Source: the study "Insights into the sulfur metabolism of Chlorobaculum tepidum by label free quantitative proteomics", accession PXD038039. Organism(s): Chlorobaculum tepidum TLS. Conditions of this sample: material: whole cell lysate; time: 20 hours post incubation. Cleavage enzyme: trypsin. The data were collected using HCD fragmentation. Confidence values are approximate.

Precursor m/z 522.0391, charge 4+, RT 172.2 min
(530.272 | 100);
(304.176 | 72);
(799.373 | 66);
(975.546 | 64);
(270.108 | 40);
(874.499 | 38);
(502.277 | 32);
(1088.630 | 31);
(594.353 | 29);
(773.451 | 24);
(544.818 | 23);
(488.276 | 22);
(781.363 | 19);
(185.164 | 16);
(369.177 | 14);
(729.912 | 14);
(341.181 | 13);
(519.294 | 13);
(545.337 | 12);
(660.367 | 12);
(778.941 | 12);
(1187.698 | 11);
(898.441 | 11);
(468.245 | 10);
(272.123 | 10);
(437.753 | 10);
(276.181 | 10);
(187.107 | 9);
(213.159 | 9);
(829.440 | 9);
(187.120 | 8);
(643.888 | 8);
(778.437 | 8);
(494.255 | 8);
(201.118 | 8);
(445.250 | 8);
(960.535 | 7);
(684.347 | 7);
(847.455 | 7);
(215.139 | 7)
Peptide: RFPEPGDVVLTTIDRLEK
Confidence: 99%
Molecular formula: C93H153N25O29; Calculated mass: 2084.1266 Da; Error: +0.3 ppm; Cleavages seen: 13 of 17; Protein: Membrane protein, putative (CT0363, Q8KFG3); Position in protein: 479-496; Species: Chlorobaculum tepidum; Order not shown by the fragments: R1-F2, R15-K18
Fragment assignments: b4 (530.272); b2 (304.176); b7 (799.373); y8 (975.546); int PGD (270.108); y7 (874.499); a4 (502.277); y9 (1088.630); y10(2+) (594.353); y6 (773.451); y9(2+) (544.818); y8(2+) (488.276); b7-H2O (781.363); int VL-CO (185.164); int PGDV (369.177); y13(2+) (729.912); y14(3+) (519.294); y4 (545.337); y5 (660.367); y14(2+) M+1 (778.941); y10 (1187.698); b8 (898.441); int PGDVV (468.245); int GDV (272.123); y7(2+) (437.753); a2 (276.181); int VL (213.159); y11(2+) (643.888); y14(2+) (778.437); b3(2+) (201.118); b6 (684.347); int LT (215.139)